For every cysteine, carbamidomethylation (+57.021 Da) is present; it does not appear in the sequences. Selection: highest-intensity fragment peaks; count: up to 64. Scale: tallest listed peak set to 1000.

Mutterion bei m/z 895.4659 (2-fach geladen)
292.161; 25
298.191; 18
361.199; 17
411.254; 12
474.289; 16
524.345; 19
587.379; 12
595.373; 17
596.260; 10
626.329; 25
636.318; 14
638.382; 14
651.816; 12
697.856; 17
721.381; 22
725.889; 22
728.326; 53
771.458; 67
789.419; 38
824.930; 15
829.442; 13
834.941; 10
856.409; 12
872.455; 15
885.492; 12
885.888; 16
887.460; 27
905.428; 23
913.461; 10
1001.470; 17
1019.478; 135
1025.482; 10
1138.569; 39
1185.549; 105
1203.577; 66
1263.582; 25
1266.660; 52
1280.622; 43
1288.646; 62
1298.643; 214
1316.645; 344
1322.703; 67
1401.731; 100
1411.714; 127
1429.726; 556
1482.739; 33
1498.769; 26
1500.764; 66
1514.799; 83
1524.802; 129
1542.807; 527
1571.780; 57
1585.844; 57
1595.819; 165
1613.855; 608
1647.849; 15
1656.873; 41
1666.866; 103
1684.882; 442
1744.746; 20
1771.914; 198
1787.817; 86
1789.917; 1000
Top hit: YKPQDATTNPSLILAAS, near certain
Formula: C79H128N20O27; Precursor mass error: -4.8 ppm; Bond coverage: 10 of 16; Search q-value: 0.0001; Source protein: Transaldolase (PDIGIT_LOCUS14027, A0A9W4UTG1); Position in protein: 28-44; Protein's organism: Periconia digitata; Measured neutral mass: 1788.917 Da; Order not fixed by the main ion series: Y1-K2, Q4-T8, P10-S11
Peaks accounted for: b(2) 292.161 | y(5) 474.289 | PSLIL internal 524.345 | y(6) 587.379 | y(8) 771.458 | y(9) 885.492 | b(8) 905.428 | b(9)-H2O 1001.470 | b(9) 1019.478 | b(11)-H2O 1185.549 | b(11) 1203.577 | a(12) 1288.646 | b(12)-H2O 1298.643 | b(12) 1316.645 | y(14) 1401.731 | b(13)-H2O 1411.714 | b(13) 1429.726 | y(15) 1498.769 | b(14)-H2O 1524.802 | b(14) 1542.807 | a(15) 1585.844 | b(15)-H2O 1595.819 | b(15) 1613.855 | b(16)-H2O 1666.866 | b(16) 1684.882 | prec 1789.917

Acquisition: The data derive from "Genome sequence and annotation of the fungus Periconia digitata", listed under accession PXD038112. Sample from Periconia digitata. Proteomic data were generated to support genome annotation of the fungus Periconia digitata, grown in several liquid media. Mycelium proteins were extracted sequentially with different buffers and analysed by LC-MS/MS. Recorded for this sample: strain: Y3 (CNCM I-4278); material: mycelium. For digestion, trypsin was used. Measured on timsTOF Pro.